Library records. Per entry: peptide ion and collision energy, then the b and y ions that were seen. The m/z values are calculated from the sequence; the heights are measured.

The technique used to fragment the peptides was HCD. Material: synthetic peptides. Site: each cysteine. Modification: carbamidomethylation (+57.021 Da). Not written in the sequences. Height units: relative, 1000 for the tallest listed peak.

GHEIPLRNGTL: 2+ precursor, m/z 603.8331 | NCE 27
(132.102 30) y1
(195.088 430) b2
(324.130 610) b3
(437.214 320) b4
(538.286 90) b10++
(575.322 70) y10++
(770.452 1000) y7
(883.536 290) y8
(974.517 20) b9
(1012.579 470) y9

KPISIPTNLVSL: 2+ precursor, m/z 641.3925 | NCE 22
(132.102 50) y1
(219.134 1000) y2
(226.155 10) b2
(318.202 140) y3
(339.239 60) b3
(426.253 100) b8++
(431.286 20) y4
(482.795 730) b9++
(532.329 900) b10++
(539.355 480) b5
(575.845 550) b11++
(737.456 20) b7
(743.430 280) y7
(851.499 130) b8
(856.514 10) y8
(943.546 20) y9
(964.583 440) b9
(1063.651 780) b10
(1150.683 30) b11

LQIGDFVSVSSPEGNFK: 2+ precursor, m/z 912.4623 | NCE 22
(147.113 34) y1
(242.150 604) b2
(294.181 52) y2
(355.234 155) b3
(412.255 34) b4
(433.206 34) y8++
(465.246 69) y4
(527.282 121) b5
(674.351 155) b6
(691.341 362) y6
(773.419 483) b7
(778.373 293) y7
(791.891 535) y15++
(855.920 52) y16++
(860.451 103) b8
(865.405 707) y8
(959.520 207) b9
(964.473 224) y9
(1046.552 86) b10
(1051.505 1000) y10
(1133.584 69) b11
(1150.574 328) y11
(1297.642 172) y12
(1412.669 121) y13
(1416.701 17) b14
(1469.691 345) y14
(1582.775 293) y15
(1677.812 17) b16

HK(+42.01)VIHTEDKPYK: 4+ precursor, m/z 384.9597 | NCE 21
(147.113 140) y1
(204.118 570) y3++
(268.166 170) y4++
(308.172 120) b2
(310.176 180) y2
(325.679 420) y5++
(329.195 260) b5++
(339.838 110) y8+++
(377.533 180) y9+++
(379.719 160) b6++
(390.200 40) y6++
(407.229 1000) y3
(409.888 90) b10+++
(410.556 40) y10+++
(440.724 370) y7++
(444.240 460) b7++
(464.242 240) b11+++
(467.258 220) y11+++
(501.754 930) b8++
(509.254 230) y8++
(520.324 190) b4
(535.324 30) y4
(565.796 410) y9++
(615.330 10) y10++
(650.351 50) y5
(657.383 40) b5
(779.393 20) y6
(1002.500 10) b8

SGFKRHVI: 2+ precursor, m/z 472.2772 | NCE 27
(132.102 20) y1
(145.061 20) b2
(231.170 80) y2
(292.129 20) b3
(326.716 40) y5++
(357.196 120) b6++
(368.229 30) y3
(400.250 150) y6++
(406.730 1000) b7++
(428.761 120) y7++
(524.330 100) y4
(576.325 60) b5
(652.425 120) y5
(713.384 140) b6
(799.494 40) y6
(812.453 20) b7